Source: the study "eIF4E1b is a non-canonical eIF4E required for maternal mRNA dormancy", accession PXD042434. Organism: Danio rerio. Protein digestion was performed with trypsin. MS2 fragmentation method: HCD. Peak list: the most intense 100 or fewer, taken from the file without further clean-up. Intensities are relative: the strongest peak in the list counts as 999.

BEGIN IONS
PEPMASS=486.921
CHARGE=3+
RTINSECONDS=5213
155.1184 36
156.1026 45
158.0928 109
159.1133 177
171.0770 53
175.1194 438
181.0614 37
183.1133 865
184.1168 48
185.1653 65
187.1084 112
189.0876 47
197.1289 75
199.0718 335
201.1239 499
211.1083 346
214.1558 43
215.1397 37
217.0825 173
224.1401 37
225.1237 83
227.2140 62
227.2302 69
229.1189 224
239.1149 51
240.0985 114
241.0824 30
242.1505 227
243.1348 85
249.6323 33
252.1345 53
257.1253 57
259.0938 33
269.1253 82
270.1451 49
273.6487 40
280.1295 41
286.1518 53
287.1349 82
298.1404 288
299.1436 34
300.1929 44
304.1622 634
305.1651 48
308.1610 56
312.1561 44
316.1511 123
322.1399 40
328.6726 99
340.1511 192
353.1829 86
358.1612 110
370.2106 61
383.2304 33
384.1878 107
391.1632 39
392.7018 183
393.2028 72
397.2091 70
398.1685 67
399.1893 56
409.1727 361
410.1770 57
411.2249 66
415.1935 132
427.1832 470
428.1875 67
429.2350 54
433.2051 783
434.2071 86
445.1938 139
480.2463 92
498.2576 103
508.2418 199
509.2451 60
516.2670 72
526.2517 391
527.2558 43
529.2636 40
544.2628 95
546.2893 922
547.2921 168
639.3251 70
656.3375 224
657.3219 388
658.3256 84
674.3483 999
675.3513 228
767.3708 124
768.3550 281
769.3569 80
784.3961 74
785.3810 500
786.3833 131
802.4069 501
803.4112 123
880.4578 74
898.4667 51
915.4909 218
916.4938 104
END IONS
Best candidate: EVESVLQQLEER
Probability: 0.99
Mods: none
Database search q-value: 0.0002
Order not shown by the fragments: E1-V2
Ion assignments: 674.3483 -> y5, 546.2893 -> y4, 433.2051 -> y3, 304.1622 -> y2, 802.4069 -> y6, 785.3810 -> y6-NH3, 201.1239 -> a2, 427.1832 -> b4-H2O, 175.1194 -> y1, 526.2517 -> b5-H2O, 657.3219 -> y5-NH3, 211.1083 -> b2-H2O, 199.0718 -> internal ES-H2O, 298.1404 -> internal VES-H2O, 675.3513 -> y5 isotope, 242.1505 -> internal LQ, 229.1189 -> b2, 656.3375 -> y5-H2O, 915.4909 -> y7, 340.1511 -> b3-H2O, 392.7018 -> y6-H2O 2+, 159.1133 -> internal SV-CO, 217.0825 -> internal ES, 547.2921 -> y4 isotope, 445.1938 -> b4, 415.1935 -> y3-H2O, 786.3833 -> y6-NH3 isotope, 803.4112 -> y6 isotope, 316.1511 -> internal VES, 187.1084 -> internal SV, 358.1612 -> b3, 158.0928 -> y1-NH3, 916.4938 -> y7 isotope, 328.6726 -> y5-H2O 2+, 544.2628 -> b5, 434.2071 -> y3 isotope, 243.1348 -> internal LE, 658.3256 -> y5-NH3 isotope, 225.1237 -> internal LE-H2O, 287.1349 -> y2-NH3, 784.3961 -> y6-H2O, 516.2670 -> a5, 393.2028 -> y6-H2O 2+ isotope, 428.1875 -> b4-H2O isotope, 370.2106 -> internal LQQ, 257.1253 -> internal QQ, 429.2350 -> internal ESVL, 286.1518 -> y2-H2O, 898.4667 -> y7-NH3, 305.1651 -> y2 isotope, 189.0876 -> internal ES-CO, 300.1929 -> internal SVL, 214.1558 -> internal LQ-CO, 527.2558 -> b5-H2O isotope, 529.2636 -> y4-NH3, 273.6487 -> y4 2+, 215.1397 -> internal LE-CO, 299.1436 -> internal VES-H2O isotope, 259.0938 -> internal EE, 241.0824 -> internal EE-H2O